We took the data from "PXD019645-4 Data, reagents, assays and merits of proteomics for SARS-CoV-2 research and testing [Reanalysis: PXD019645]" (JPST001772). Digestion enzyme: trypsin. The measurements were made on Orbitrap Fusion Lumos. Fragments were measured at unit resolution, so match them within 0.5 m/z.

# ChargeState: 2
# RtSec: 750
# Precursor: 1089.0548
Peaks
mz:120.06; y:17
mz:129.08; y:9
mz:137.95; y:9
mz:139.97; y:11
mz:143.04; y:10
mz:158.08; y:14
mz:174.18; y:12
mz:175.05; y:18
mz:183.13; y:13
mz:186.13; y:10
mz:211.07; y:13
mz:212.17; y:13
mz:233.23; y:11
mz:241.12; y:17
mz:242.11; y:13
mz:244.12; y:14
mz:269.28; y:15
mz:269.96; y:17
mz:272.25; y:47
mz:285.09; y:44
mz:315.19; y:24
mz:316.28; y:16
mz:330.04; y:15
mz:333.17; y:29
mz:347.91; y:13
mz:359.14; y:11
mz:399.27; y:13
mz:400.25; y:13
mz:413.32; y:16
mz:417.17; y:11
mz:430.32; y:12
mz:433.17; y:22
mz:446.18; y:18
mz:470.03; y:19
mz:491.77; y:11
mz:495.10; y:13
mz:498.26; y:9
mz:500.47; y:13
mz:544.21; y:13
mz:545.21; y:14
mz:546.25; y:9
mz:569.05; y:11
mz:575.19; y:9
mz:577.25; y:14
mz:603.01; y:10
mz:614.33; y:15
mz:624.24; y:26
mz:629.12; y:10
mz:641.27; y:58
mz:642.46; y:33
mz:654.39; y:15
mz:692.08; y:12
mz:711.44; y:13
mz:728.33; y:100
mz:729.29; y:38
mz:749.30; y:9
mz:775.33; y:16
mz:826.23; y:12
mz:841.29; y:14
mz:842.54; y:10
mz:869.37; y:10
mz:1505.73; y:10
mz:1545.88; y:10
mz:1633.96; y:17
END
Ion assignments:
175.05: y1 +R
544.21: y4 +QLQ
641.27: y5 +P
728.33: y6 +S
841.29: y7 +I
1545.88: y13
285.09: b3 +VGQ
545.21: b5 +M[Oxidation]L
158.08: y1-NH3
399.27: y3-NH3
624.24: y5-NH3
614.33: b6-H2O
129.08: a2
120.06: imm. F
729.29: y6 iso1
Interpretation: VGQM[Oxidation]LSIQDNSFISPQLQR 0.90
Mods: oxidation on M4; Molecular formula: C93H153N27O31S; Theoretical neutral mass: 2176.0947 Da; Mass error: +0.2 ppm; Explained intensity: 36%; Precursor neutral mass: 2176.095 Da; Residues the ladder does not order: V1-Q3, M4-L5, I7-F12, Q16-Q18